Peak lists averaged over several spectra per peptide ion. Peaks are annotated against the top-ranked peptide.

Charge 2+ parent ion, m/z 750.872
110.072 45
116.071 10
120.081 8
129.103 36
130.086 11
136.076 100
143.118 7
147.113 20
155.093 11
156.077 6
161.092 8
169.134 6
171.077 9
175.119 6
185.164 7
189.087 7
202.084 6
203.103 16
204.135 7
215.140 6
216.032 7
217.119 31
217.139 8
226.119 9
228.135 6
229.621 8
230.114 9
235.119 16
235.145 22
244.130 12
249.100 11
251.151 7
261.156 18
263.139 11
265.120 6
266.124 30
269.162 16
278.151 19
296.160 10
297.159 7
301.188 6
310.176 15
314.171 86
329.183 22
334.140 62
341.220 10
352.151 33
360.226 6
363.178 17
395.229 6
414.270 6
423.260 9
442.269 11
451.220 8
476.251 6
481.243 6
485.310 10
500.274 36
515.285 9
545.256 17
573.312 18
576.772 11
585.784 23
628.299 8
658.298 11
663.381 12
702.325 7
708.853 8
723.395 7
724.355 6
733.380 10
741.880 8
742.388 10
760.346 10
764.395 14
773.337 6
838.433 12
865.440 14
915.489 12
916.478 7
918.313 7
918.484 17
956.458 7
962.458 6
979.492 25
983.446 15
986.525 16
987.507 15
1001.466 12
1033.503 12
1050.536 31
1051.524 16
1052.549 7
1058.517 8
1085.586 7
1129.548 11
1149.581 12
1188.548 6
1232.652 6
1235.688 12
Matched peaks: 129.103 = y1-H2O+; 130.086 = y1-NH3+; 136.076 = immonium Y; 147.113 = y1+; 161.092 = a2+; 171.077 = b2-H2O+; 189.087 = b2+; 244.130 = y2-NH3+; 261.156 = y2+; 334.140 = b3-H2O+; 352.151 = b3+; 360.226 = y3+; 451.220 = b4+; 481.243 = y9-H2O++; 741.880 = precursor-H2O++; 742.388 = precursor-H2O++ M+1; 764.395 = y7+; 865.440 = y8+; 915.489 = y9-CH4SO+; 916.478 = y9-CH4SO+ M+1; 962.458 = y9-NH3+; 979.492 = y9+; 986.525 = y10-CH4SO+; 1033.503 = y10-NH3+; 1050.536 = y10+; 1051.524 = y10+ M+1; 1085.586 = y11-CH4SO+; 1149.581 = y11+
Plausible peptides:
1. STYVANTGSM(+15.99)LVNK [almost certain, 99%]
PTMs: oxidation on M10 | Order not fixed by the main ion series: S1-T2, G8-L11

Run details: Origin (species): Escherichia coli. Peptide fragmentation: HCD.